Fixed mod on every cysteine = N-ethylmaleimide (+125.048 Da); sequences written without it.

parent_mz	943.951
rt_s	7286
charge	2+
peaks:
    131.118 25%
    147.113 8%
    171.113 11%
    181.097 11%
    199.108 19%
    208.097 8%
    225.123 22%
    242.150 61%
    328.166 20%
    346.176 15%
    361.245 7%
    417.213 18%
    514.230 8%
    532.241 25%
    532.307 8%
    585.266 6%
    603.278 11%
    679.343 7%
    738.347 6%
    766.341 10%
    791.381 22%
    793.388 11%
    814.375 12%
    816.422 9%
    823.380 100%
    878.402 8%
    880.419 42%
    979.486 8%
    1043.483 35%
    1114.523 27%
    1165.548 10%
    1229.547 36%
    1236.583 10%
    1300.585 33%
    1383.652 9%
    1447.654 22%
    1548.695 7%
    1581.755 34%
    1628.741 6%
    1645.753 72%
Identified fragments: y1 147.11; y3 361.25; y5 532.31; y6 679.34; y7 793.39; y8 880.42; y9 1043.48; y10 1114.52; y11 1229.55; y12 1300.59; y13 1447.65; y14 1548.70; y15 1645.75; y15^2 823.38; b2 242.15; y8-CH4SO 816.42; y9-CH4SO 979.49; y11-CH4SO 1165.55; y12-CH4SO 1236.58; y13-CH4SO 1383.65; y14-NH3^2 766.34; y15-CH4SO 1581.76; y15-CH4SO^2 791.38; y15-H2O^2 814.38; y16-H2O^2 878.40; b2-NH3 225.12; internal PT-CO 171.11; internal PT-H2O 181.10; internal PT 199.11; internal PTF-H2O 328.17; internal PTF 346.18; internal PTFA 417.21; internal PTFAD 532.24; internal PTFADA 603.28
Best hit: IQPTFADAYSNM[+15.9949]GNTLK [confident]
Formula: C82H127N21O28S | Calculated mass: 1885.8880 Da | Share of listed intensity explained: 93% | Cleavages seen: 13 of 16 | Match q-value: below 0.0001 | Taxon: Drosophila melanogaster | Observed mass: 1885.887 Da | Residues whose order the peaks leave open: I1-Q2, G13-N14, T15-L16

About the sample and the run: The sample was obtained from Drosophila melanogaster. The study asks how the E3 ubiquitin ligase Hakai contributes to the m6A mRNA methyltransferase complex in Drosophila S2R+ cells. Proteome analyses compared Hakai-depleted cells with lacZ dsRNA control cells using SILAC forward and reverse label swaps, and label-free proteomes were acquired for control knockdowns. Digestion: trypsin. The mass spectrometer used was Q Exactive Plus, with HCD as the fragmentation method.